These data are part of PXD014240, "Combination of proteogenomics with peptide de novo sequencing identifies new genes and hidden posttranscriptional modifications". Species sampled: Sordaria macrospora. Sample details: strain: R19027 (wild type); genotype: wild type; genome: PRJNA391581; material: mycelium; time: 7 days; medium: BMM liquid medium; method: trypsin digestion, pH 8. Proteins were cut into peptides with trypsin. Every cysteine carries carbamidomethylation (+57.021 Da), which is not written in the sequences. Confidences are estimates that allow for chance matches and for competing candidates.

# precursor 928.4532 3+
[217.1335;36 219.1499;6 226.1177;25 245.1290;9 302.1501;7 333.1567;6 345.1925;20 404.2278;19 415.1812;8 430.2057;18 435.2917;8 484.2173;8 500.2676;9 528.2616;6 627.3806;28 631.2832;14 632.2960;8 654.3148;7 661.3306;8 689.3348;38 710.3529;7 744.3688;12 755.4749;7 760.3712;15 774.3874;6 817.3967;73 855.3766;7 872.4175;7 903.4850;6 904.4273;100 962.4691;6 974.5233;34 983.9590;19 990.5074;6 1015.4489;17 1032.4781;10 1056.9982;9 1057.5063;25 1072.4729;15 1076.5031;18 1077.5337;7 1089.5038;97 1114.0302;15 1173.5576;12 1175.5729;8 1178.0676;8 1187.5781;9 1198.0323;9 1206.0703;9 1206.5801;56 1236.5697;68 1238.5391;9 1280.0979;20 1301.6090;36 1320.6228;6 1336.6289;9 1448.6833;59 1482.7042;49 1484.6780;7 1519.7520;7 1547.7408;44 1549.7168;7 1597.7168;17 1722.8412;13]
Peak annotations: y3+ 404.23, y6+ 689.33, y7+ 760.37, y8+ 817.40, y9+ 904.43, y10+ 1032.48, y11+ 1089.50, y12+ 1236.57, y14+ 1482.70, y15+ 1597.72, y19++ 1057.00, y22++ 1206.07, b3+ 226.12, b5+ 430.21, b9+ 974.52, b12+ 1301.61, b13+ 1448.68, b14+ 1547.74, b14++ 774.39, b18++ 983.96, b21++ 1076.50, y10-NH3+ 1015.45, y11-NH3+ 1072.47, b7-NH3+ 654.31, a14+ 1519.75, internal-PF-CO 217.13, internal-PF 245.13, internal-GPF 302.15, internal-FGQ 333.16
Rank 1: AGPFGQLFRPDN(+0.98)FVFGQSGAGNNWAK
Confidence: 80%